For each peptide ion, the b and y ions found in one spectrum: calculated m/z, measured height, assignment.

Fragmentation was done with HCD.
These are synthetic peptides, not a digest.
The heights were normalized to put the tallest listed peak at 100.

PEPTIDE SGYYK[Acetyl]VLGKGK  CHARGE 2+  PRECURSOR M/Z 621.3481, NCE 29
145.061; 7 b2
147.113; 9 y1
204.134; 49 y2
308.124; 70 b3
332.229; 16 y3
386.258; 7 y7 2+
389.251; 82 y4
467.790; 66 y8 2+
471.187; 17 b4
502.335; 74 y5
549.321; 83 y9 2+
577.832; 41 y10 2+
601.403; 100 y6
641.293; 39 b5
740.361; 31 b6
771.509; 99 y7
853.445; 14 b7
910.467; 5 b8
934.572; 87 y8
1038.562; 3 b9
1095.583; 7 b10
1097.635; 9 y9

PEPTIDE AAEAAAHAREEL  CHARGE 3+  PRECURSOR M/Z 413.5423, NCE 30
132.102; 9 y1
143.081; 79 b2
272.124; 53 b3
343.161; 15 b4
377.696; 93 y6 2+
390.187; 1 y3
413.214; 50 y7 2+
414.198; 5 b5
448.733; 54 y8 2+
484.251; 100 y9 2+
546.288; 20 y4
548.773; 82 y10 2+
584.291; 67 y11 2+
617.325; 89 y5
622.294; 1 b7
754.384; 84 y6
825.421; 54 y7
896.458; 33 y8
967.496; 17 y9

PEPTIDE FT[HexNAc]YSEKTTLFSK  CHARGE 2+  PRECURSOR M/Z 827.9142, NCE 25
234.145; 49 y2
381.213; 13 y3
602.316; 100 y10 2+
696.393; 45 y6
824.488; 23 y7
953.530; 15 y8
1040.562; 56 y9
1203.626; 64 y10

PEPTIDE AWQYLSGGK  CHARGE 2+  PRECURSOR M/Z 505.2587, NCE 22
204.134; 1 y2
258.124; 100 b2
261.156; 6 y3
348.188; 15 y4
376.701; 10 y7 2+
386.182; 20 b3
469.740; 22 y8 2+
549.246; 4 b4
624.335; 44 y6
662.330; 2 b5
752.394; 84 y7

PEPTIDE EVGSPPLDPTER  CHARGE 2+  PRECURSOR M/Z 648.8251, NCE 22
229.118; 6 b2
286.140; 1 b3
373.172; 11 b4
462.743; 100 y8 2+
470.225; 1 b5
502.262; 8 y4
506.259; 3 y9 2+
534.770; 2 y10 2+
617.289; 3 y5
827.426; 6 y7
924.479; 25 y8
1068.532; 6 y10

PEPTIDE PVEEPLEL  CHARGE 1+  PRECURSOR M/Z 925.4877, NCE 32
197.128; 46 b2
261.145; 15 y2
326.171; 60 b3
374.229; 8 y3
455.214; 91 b4
471.281; 100 y4
552.266; 22 b5
600.324; 6 y5
665.350; 15 b6
794.393; 21 b7

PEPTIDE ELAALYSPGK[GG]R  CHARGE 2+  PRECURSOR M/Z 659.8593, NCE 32
175.119; 5 y1
243.134; 20 b2
314.171; 24 b3
385.208; 21 b4
411.217; 1 y6 2+
467.759; 1 y7 2+
474.278; 2 y3
498.292; 5 b5
538.796; 1 y9 2+
571.331; 47 y4
658.363; 66 y5
661.356; 1 b6
821.426; 100 y6
934.510; 40 y7
1005.548; 25 y8
1076.585; 20 y9

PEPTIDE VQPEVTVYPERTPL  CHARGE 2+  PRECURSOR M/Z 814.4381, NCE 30
228.134; 53 b2
229.155; 16 y2
330.202; 3 y3
454.230; 5 b4
486.303; 6 y4
553.298; 5 b5
615.346; 3 y5
654.346; 3 b6
700.875; 50 y12 2+
712.399; 88 y6
753.414; 3 b7
764.904; 1 y13 2+
875.462; 100 y7
916.477; 1 b8
974.531; 30 y8
1075.578; 63 y9
1174.647; 29 y10
1303.689; 8 y11
1399.722; 2 b12
1400.742; 91 y12

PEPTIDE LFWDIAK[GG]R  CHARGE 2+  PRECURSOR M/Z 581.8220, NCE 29
175.119; 14 y1
261.160; 22 b2
417.257; 7 y2
451.746; 15 y6 2+
488.294; 34 y3
525.280; 10 y7 2+
562.266; 6 b4
601.378; 30 y4
716.405; 65 y5
902.484; 100 y6
1049.553; 13 y7

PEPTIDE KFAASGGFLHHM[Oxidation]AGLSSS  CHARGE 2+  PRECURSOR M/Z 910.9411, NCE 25
347.208; 16 b3
418.245; 16 b4
505.277; 6 b5
650.816; 19 b12 2+
668.292; 10 y7
686.335; 27 b13 2+
714.846; 28 b14 2+
737.841; 9 y15 2+
766.388; 11 b8
771.388; 100 b15 2+
773.359; 21 y16 2+
805.351; 37 y8
814.904; 63 b16 2+
846.894; 31 y17 2+
858.420; 61 b17 2+
942.410; 22 y9
1016.531; 35 b10
1055.494; 9 y10
1153.590; 21 b11
1316.605; 7 y13
1403.637; 9 y14

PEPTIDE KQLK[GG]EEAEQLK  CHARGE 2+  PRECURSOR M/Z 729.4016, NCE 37
147.113; 100 y1
257.161; 33 b2
260.197; 72 y2
370.245; 63 b3
388.255; 37 y3
517.298; 33 y4
544.783; 14 y8 2+
588.335; 63 y5
599.807; 12 b9 2+
601.325; 14 y9 2+
612.383; 23 b4
717.378; 42 y6
741.425; 30 b5
846.420; 72 y7
870.468; 28 b6
941.505; 26 b7
1070.548; 58 b8
1088.558; 63 y8
1198.606; 42 b9
1201.642; 67 y9
1311.690; 12 b10

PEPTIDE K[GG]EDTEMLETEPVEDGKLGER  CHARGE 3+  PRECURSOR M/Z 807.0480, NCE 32
175.119; 7 y1
330.195; 4 y6 2+
361.183; 8 y3
372.188; 7 b2
387.709; 3 y7 2+
452.230; 4 y8 2+
474.267; 11 y4
481.218; 6 b7 2+
487.215; 4 b3
501.764; 5 y9 2+
545.740; 2 b8 2+
550.291; 64 y10 2+
602.362; 3 y5
659.383; 24 y6
665.336; 4 y12 2+
717.305; 15 b5
729.857; 7 y13 2+
774.410; 17 y7
786.399; 6 y14 2+
848.345; 30 b6
851.919; 5 y15 2+
903.453; 29 y8
916.441; 5 y16 2+
961.430; 20 b7
966.965; 3 y17 2+
1002.521; 13 y9
1024.478; 9 y18 2+
1088.999; 4 y19 2+
1090.472; 12 b8
1099.574; 100 y10
1191.520; 5 b9
1228.617; 10 y11
1320.562; 8 b10
1329.664; 14 y12
1458.707; 8 y13